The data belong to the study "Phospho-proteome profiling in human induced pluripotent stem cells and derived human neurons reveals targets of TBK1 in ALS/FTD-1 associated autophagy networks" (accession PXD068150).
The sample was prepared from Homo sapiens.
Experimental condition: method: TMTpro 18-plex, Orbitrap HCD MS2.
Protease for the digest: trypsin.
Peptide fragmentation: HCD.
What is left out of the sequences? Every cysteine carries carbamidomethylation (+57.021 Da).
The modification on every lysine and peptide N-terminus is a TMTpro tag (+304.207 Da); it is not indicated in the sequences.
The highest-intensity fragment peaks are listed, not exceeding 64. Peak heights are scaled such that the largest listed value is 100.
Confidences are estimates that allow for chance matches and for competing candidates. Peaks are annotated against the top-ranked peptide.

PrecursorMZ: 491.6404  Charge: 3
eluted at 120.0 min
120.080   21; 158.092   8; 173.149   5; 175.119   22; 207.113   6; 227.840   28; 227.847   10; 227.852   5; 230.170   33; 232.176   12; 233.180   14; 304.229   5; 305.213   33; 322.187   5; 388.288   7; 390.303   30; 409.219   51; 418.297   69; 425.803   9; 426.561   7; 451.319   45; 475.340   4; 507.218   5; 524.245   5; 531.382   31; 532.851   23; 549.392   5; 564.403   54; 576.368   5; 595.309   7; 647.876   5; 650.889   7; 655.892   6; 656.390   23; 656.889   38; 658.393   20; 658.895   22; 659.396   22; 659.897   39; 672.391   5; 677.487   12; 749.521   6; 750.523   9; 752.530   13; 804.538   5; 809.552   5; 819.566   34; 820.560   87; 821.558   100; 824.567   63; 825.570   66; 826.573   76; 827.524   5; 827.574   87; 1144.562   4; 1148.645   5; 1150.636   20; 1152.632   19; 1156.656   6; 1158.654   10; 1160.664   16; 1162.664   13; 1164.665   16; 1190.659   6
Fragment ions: y1 = 175.119, y2 = 322.187, y3 = 409.219, y4 = 524.245, b1 = 418.297, b2²⁺ = 425.803, b3²⁺ = 475.340, b4²⁺ = 532.851, b5²⁺ = 576.368, y1-NH3 = 158.092, y4-NH3 = 507.218, a1 = 390.303, immonium F = 120.080, tag ion = 305.213
Shortlist:
#1 LKVDSFR, 0.99
Modifications: only the fixed ones; Theoretical neutral mass: 1471.9008 Da; Error: -1.0 ppm; Bonds covered: 6 of 6; Taxon: Homo sapiens; Precursor neutral mass: 1471.899 Da; Residues the ladder does not order: none